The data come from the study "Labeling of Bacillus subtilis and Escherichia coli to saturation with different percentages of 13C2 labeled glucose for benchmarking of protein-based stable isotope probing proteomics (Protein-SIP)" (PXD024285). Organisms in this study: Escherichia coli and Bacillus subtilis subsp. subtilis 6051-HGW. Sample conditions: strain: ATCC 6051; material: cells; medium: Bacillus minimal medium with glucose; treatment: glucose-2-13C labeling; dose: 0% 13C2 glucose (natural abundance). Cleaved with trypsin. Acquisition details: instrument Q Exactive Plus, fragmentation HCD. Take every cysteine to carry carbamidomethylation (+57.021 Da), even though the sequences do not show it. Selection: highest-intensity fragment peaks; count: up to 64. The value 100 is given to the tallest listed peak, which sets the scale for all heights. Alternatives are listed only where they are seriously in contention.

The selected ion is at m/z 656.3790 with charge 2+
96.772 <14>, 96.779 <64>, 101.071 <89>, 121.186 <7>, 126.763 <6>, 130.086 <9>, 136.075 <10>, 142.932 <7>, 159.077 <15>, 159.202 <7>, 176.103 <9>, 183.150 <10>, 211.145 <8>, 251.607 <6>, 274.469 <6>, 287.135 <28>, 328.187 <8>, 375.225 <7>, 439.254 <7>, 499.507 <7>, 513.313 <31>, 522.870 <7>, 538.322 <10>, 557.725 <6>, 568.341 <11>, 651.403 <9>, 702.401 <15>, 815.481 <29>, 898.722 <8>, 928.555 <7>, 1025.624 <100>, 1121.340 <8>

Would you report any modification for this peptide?
None to report.

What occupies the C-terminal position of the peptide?
Lysine, symbol K.

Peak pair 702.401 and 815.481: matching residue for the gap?
Taking the difference yields 113.080, in agreement with leucine or isoleucine (L/I), residue mass 113.084.

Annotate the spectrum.
y3 +LDK at 375.23; y6 +DVI at 702.40; y7 +I at 815.48; y8 +L at 928.56; y9 +P at 1025.62; y9^2 at 513.31; b2 +TG at 159.08; b3 +Q at 287.14; y1-17 at 130.09; y10-18^2 at 568.34; internal-PL-28 at 183.15; internal-PL at 211.15; internal-IDV at 328.19; internal-PLID at 439.25; internal-PLIDV at 538.32; internal-PLIDVI at 651.40; immonium Q at 101.07

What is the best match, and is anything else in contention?
TGQPLIDVILDK (confident)

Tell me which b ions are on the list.
b2 and b3.

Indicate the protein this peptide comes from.
6-phosphogluconate dehydrogenase, NAD(+)-dependent, decarboxylating (gntZ, P12013, Bacillus subtilis), residues 244 to 255.